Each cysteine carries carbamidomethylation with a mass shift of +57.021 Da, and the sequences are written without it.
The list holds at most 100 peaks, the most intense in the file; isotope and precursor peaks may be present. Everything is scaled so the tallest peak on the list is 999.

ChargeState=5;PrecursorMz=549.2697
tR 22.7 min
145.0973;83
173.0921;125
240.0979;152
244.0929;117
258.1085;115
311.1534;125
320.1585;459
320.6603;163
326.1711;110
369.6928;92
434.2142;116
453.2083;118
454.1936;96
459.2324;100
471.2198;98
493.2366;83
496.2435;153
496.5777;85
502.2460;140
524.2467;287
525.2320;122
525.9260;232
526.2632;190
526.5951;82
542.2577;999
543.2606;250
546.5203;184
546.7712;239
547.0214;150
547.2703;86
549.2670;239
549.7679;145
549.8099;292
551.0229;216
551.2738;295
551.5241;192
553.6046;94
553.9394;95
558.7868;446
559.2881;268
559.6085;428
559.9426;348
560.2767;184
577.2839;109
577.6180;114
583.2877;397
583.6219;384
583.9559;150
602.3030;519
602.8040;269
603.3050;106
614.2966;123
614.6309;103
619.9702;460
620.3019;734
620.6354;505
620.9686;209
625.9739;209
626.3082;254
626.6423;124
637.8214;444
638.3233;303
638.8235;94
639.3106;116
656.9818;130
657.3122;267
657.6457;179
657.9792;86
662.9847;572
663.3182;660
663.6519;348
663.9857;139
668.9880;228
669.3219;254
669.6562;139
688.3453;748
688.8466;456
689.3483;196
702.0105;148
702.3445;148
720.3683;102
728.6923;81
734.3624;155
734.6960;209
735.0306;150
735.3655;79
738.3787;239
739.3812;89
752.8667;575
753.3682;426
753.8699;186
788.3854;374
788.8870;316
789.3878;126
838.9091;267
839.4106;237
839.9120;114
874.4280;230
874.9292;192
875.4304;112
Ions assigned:
m/z 558.7868: y9++
m/z 602.3030: y10++
m/z 637.8214: y11++
m/z 688.3453: y12++
m/z 459.2324: y12+++
m/z 752.8667: y13++
m/z 502.2460: y13+++
m/z 788.3854: y14++
m/z 525.9260: y14+++
m/z 838.9091: y15++
m/z 559.6085: y15+++
m/z 874.4280: y16++
m/z 583.2877: y16+++
m/z 625.9739: y17+++
m/z 668.9880: y18+++
m/z 702.0105: y19+++
m/z 734.3624: y20+++
m/z 471.2198: b5+
m/z 542.2577: b6+
m/z 639.3106: b7+
m/z 738.3787: b8+
m/z 453.2083: b5-H2O+
m/z 454.1936: b5-NH3+
m/z 524.2467: b6-H2O+
m/z 525.2320: b6-NH3+
m/z 720.3683: b8-H2O+
m/z 549.2670: prec^5
m/z 145.0973: int. AT-CO
m/z 173.0921: int. AT
m/z 240.0979: int. EQ-H2O
m/z 244.0929: int. AGD
m/z 258.1085: int. EQ
m/z 326.1711: int. PVE
m/z 526.2632: y14+++ M+1
m/z 526.5951: y14+++ M+2
m/z 543.2606: b6+ M+1
m/z 559.2881: y9++ M+1
m/z 559.9426: y15+++ M+1
m/z 560.2767: y15+++ M+2
m/z 583.6219: y16+++ M+1
m/z 583.9559: y16+++ M+2
m/z 602.8040: y10++ M+1
m/z 603.3050: y10++ M+2
m/z 626.3082: y17+++ M+1
m/z 626.6423: y17+++ M+2
m/z 638.3233: y11++ M+1
m/z 638.8235: y11++ M+2
m/z 669.3219: y18+++ M+1
m/z 669.6562: y18+++ M+2
m/z 688.8466: y12++ M+1
m/z 689.3483: y12++ M+2
m/z 702.3445: y19+++ M+1
m/z 734.6960: y20+++ M+1
m/z 735.0306: y20+++ M+2
m/z 735.3655: y20+++ M+3
m/z 739.3812: b8+ M+1
m/z 753.3682: y13++ M+1
m/z 753.8699: y13++ M+2
m/z 788.8870: y14++ M+1
m/z 789.3878: y14++ M+2
m/z 839.4106: y15++ M+1
m/z 839.9120: y15++ M+2
m/z 874.9292: y16++ M+1
m/z 875.4304: y16++ M+2
Peptide candidates: {"QVAGDAPVEQATAETASPVHREEHGR": "confident"}
Modified residues: none | Calculated monoisotopic mass: 2741.3117 Da | Mass error: +0.1 ppm | Share of listed intensity explained: 65% | Order not shown by the fragments: Q1-D5, P18-R26

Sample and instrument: Sample details: run type: standard. The technique used to fragment the peptides was HCD. No biological sample was used; the peptides were synthesised.